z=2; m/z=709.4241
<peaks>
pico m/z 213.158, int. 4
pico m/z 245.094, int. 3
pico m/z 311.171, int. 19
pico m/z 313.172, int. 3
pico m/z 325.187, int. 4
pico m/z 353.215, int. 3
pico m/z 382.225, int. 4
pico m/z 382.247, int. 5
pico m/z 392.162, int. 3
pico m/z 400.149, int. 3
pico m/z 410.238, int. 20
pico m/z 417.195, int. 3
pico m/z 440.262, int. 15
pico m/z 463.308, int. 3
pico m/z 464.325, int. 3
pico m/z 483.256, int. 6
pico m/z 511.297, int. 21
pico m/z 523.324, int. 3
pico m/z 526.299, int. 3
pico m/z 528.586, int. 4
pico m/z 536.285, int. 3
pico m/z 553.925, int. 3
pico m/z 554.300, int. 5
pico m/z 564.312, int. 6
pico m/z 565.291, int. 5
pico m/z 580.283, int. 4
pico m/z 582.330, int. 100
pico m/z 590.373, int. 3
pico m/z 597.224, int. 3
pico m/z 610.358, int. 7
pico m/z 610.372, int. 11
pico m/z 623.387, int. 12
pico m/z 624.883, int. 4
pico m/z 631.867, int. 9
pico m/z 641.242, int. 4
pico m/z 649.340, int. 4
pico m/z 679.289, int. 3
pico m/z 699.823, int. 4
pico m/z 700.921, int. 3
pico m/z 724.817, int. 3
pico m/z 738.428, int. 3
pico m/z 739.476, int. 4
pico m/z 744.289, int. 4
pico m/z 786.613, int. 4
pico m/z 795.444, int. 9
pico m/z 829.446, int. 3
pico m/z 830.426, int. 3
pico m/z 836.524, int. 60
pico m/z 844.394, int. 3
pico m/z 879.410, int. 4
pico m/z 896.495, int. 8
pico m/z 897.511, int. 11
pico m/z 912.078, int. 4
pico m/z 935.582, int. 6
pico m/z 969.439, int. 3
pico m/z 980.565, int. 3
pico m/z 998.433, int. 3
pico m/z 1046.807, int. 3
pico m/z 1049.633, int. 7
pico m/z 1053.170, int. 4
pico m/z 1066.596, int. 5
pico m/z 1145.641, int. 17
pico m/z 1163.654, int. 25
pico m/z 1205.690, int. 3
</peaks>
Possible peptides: {"TAPVNVPPPVVVTK": "90%"}
Modified residues: none | Explained intensity: 43% | Bonds covered: 5 of 13 | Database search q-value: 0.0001 | Taxon: Caulobacter vibrioides
Assignments:
311.17: int. PVN
483.26: b(5)
564.31: b(6)-H2O
565.29: b(6)-NH3
582.33: b(6)
623.39: y(12)^2+
700.92: precursor-NH3^2+
739.48: y(7)
836.52: y(8)
935.58: y(9)
1049.63: y(10)
Another precursor seems to contribute: GVVPGLTGQVAPAPR, 2+, precursor 709.91. Ions: b(5) 410.24, y(4) 440.26, y(5) 511.30, b(6) 523.32, y(6) 610.37, y(7) 738.43, y(8) 795.44, y(9) 896.50, y(11) 1066.60, y(12) 1163.65

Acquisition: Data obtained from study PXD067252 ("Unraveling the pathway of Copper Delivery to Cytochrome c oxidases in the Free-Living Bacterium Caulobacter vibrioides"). Species of origin: Caulobacter vibrioides NA1000. The proteins had been digested by trypsin. Instrument = timsTOF Pro.